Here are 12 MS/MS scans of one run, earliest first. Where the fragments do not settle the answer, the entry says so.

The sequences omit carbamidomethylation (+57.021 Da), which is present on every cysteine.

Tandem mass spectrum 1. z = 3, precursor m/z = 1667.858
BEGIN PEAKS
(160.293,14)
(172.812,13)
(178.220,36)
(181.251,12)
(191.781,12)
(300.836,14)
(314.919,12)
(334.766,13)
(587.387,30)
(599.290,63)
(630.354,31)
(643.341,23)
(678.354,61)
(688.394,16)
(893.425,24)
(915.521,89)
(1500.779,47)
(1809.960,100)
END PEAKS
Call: unknown

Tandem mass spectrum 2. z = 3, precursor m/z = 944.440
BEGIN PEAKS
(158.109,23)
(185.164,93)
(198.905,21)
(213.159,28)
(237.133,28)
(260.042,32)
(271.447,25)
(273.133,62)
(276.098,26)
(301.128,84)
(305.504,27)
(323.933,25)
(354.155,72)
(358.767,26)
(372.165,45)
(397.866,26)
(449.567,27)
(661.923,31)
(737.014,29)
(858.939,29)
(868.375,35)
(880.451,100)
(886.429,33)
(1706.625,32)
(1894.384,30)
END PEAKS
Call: not identified

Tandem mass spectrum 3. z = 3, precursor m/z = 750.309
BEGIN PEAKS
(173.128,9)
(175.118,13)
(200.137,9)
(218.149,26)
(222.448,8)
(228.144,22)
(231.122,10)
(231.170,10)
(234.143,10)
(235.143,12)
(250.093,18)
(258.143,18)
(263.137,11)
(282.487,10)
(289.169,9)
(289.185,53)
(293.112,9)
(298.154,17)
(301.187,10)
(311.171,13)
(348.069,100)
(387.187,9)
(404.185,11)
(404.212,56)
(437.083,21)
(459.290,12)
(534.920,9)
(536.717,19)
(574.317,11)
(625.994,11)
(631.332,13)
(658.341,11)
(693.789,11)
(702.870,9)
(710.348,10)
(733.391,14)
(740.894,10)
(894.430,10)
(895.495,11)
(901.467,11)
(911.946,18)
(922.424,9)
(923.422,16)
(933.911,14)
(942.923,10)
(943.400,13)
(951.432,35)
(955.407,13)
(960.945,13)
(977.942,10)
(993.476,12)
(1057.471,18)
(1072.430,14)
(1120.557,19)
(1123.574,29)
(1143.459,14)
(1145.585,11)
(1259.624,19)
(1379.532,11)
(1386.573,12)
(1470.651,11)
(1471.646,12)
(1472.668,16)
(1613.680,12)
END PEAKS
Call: no reliable match

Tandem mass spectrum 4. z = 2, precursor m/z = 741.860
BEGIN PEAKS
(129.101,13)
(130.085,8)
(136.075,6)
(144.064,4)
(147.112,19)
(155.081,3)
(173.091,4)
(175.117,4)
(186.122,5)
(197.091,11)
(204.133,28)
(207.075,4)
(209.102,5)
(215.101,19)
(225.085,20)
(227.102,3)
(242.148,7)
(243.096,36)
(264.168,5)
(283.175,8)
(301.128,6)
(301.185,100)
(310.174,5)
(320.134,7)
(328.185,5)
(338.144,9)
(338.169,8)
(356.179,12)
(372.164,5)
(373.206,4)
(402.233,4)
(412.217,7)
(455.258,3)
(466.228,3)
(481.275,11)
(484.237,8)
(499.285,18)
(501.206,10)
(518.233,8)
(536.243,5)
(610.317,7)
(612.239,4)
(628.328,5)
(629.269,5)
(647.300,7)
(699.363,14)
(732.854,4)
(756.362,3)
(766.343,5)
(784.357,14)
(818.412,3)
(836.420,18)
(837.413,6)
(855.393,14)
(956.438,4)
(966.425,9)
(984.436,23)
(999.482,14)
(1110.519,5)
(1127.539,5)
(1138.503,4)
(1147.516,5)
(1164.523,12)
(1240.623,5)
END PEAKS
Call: not identified

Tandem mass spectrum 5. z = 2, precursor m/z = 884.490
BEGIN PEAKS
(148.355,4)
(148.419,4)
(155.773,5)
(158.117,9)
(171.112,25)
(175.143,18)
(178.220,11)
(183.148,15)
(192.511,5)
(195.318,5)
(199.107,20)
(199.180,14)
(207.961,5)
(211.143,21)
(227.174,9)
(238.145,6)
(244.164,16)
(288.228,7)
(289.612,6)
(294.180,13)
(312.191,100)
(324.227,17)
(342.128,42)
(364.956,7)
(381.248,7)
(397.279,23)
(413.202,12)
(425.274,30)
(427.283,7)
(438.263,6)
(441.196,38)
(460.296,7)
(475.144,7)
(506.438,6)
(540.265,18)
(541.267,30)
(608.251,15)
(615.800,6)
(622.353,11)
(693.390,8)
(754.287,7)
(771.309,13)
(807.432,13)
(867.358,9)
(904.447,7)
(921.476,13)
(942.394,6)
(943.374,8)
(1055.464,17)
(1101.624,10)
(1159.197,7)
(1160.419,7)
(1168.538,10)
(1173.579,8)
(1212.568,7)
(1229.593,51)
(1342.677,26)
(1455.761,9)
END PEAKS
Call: unknown

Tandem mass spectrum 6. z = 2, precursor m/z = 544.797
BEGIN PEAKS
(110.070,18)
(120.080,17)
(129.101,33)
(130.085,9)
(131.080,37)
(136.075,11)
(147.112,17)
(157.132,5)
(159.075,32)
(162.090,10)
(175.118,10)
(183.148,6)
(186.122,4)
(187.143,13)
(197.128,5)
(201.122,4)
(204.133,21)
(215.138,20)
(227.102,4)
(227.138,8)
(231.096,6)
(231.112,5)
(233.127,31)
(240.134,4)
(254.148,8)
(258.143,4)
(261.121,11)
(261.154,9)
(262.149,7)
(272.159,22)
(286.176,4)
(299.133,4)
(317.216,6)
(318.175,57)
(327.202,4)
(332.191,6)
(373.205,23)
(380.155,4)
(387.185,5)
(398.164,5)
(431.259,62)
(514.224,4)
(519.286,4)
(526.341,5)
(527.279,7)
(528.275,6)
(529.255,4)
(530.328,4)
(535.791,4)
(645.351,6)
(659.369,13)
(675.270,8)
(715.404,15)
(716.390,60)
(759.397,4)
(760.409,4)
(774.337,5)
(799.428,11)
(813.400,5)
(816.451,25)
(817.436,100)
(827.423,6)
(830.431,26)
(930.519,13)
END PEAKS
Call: TVATALVGDNK (fairly high)
Assigned peaks: y1-H2O = 129.10, y1-NH3 = 130.09, y1 = 147.11, b2 = 201.12, b3-H2O = 254.15, y2 = 261.15, b3 = 272.16, int TAL = 286.18, b4 = 373.21, prec-H2O²⁺ = 535.79, y6 = 645.35, y7 = 716.39, y8-H2O = 799.43, y8 = 817.44

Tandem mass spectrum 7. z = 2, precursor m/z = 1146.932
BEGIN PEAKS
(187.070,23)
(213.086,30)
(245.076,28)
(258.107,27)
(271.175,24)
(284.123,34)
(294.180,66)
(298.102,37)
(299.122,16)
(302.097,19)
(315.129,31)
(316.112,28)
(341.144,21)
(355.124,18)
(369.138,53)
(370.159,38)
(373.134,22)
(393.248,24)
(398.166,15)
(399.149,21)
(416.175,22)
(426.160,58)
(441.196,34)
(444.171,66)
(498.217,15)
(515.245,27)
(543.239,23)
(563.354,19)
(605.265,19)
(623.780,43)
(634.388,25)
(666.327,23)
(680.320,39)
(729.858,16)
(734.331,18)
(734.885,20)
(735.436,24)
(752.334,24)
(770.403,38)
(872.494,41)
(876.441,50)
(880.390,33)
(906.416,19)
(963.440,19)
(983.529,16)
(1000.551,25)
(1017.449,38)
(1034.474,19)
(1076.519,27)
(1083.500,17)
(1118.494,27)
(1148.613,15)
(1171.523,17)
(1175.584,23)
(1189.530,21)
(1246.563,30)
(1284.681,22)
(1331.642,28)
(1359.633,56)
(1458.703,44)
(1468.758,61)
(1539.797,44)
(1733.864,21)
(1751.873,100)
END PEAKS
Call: not identified
Part of the spectrum fits: EDAAGVPDAPSHFQHTAGLVFK [z=2] - b2 = 245.08, y2 = 294.18, b3 = 316.11, y3 = 393.25, b5 = 444.17, b6 = 543.24, y5 = 563.35, y6 = 634.39, y7 = 735.44, y8 = 872.49, y9 = 1000.55, y11 = 1284.68, y14 = 1539.80

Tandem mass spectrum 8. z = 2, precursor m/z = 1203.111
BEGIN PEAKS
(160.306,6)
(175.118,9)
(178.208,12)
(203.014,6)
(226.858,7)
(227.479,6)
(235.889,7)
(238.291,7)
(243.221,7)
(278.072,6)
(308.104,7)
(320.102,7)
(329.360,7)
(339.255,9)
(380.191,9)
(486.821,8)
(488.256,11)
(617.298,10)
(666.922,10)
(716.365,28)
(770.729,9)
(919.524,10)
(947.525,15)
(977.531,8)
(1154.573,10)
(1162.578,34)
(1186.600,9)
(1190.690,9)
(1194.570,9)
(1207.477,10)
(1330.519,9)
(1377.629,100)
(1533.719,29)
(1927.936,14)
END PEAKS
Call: unknown

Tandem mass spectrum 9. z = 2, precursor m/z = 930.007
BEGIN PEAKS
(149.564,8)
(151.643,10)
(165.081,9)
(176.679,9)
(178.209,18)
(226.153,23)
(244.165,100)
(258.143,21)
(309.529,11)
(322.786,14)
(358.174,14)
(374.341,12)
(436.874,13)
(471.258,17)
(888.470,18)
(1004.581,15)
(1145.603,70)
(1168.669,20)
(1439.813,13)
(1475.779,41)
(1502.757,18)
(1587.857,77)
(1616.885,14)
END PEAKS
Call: SAVYPFRPINPPYIPK (medium)
Assigned peaks: y2-H2O = 226.15, y2 = 244.17, b3 = 258.14, int PPY = 358.17, int PPYI = 471.26, b10 = 1145.60, b13 = 1502.76

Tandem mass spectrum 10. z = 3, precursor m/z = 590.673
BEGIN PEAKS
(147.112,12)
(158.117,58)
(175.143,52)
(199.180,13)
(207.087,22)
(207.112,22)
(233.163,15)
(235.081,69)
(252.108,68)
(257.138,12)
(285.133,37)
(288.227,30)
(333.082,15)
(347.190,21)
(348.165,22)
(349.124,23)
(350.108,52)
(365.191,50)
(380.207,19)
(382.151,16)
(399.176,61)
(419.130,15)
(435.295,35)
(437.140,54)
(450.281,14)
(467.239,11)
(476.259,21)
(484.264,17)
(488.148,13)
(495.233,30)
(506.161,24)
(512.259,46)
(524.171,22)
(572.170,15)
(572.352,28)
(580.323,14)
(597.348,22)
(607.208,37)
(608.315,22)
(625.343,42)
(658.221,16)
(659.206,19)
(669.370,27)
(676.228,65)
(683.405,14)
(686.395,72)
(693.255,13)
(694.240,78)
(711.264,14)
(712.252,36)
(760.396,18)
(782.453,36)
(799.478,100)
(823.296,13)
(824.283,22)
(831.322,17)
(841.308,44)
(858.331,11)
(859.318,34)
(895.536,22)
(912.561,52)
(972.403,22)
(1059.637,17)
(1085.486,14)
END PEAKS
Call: no confident match

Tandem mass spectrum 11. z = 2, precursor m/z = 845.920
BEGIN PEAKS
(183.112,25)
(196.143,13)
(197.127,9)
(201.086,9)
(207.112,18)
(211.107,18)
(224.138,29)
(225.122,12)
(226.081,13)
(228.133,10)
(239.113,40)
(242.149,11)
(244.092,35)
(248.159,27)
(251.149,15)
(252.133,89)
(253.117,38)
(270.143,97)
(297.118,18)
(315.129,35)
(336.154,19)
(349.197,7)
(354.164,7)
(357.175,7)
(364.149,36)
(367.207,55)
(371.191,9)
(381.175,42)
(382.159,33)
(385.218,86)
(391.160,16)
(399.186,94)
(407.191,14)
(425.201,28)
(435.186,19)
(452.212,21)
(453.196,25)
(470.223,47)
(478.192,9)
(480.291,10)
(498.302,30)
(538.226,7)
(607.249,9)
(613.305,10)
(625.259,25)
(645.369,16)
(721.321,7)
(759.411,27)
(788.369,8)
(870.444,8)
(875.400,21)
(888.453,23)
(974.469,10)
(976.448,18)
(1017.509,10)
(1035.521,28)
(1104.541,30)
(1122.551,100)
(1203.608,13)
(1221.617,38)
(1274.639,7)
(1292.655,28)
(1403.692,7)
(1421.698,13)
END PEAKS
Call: no peptide assigned

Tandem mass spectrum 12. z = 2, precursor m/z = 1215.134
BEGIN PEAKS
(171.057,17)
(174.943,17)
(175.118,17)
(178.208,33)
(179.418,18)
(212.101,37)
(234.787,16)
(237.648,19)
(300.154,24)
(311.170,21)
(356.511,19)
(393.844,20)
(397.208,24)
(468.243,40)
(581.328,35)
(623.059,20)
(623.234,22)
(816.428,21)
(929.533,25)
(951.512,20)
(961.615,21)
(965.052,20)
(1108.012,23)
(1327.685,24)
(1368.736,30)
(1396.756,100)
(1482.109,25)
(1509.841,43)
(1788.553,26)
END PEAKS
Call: unidentified

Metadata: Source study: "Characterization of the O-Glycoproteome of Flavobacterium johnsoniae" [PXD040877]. The sample comes from Flavobacterium johnsoniae UW101. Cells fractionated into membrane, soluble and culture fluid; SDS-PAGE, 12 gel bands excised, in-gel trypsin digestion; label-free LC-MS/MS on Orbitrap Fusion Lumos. Sample conditions: strain: UW101; material: soluble fraction; extract: SDS-PAGE gel bands, trypsin digest. The protease here was trypsin. The measurements were made on Orbitrap Fusion Lumos.